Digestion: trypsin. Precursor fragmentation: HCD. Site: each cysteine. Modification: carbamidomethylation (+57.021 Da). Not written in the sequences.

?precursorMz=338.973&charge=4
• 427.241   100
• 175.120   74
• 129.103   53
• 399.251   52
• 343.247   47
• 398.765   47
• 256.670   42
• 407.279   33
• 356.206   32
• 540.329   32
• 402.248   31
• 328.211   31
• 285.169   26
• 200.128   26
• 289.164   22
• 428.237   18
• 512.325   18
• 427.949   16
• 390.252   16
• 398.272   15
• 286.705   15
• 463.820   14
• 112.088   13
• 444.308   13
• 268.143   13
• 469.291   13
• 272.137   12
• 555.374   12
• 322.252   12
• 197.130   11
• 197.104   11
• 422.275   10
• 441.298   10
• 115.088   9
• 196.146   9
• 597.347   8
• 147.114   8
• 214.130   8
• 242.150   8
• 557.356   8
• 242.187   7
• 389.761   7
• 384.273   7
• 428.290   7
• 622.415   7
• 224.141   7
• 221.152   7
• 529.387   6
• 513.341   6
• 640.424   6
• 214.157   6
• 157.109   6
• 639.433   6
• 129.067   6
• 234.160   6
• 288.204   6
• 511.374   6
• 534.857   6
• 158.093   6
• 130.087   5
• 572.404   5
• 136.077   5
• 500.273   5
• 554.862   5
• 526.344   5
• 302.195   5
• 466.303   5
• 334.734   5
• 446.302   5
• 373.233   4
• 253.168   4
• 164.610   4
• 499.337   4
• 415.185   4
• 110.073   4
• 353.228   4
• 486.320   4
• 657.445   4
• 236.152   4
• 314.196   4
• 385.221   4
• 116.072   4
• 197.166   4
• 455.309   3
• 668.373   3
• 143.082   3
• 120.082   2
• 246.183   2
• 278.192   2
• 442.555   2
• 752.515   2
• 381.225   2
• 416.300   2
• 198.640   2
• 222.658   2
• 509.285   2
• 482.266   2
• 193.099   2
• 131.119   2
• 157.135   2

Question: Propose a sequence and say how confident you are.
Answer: AGRAALQLKLRR, probability 0.99

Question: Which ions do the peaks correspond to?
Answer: immonium R-17 at 112.088, internal AA-28 at 115.088, b2 at 129.067, internal AA at 143.082, y1-18 at 157.109, y1-17 at 158.093, y1 at 175.120, internal GR at 214.130, internal LQ-28 at 214.157, y3(2+) at 222.658, internal LQ at 242.150, internal LK at 242.187, b3-17 at 268.143, y4-17(2+) at 278.192, b3 at 285.169, y4(2+) at 286.705, y2-17 at 314.196, a4 at 328.211, y5-17(2+) at 334.734, y5(2+) at 343.247, b4 at 356.206, y6-17(2+) at 398.765, a5 at 399.251, y6(2+) at 407.279, b5 at 427.241, y11(3+) at 427.949, y3 at 444.308, y7-17(2+) at 455.309, y7(2+) at 463.820, y8(2+) at 499.337, internal LKLR at 511.374, y9-17(2+) at 526.344, y9(2+) at 534.857, b6 at 540.329, y4-17 at 555.374, y4 at 572.404

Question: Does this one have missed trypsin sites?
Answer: No cut occurred after R3, K9 and R11, so the count is 3.

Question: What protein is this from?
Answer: Tumor necrosis factor receptor superfamily member 6B (TNFRSF6B, O95407), residues 248 to 259.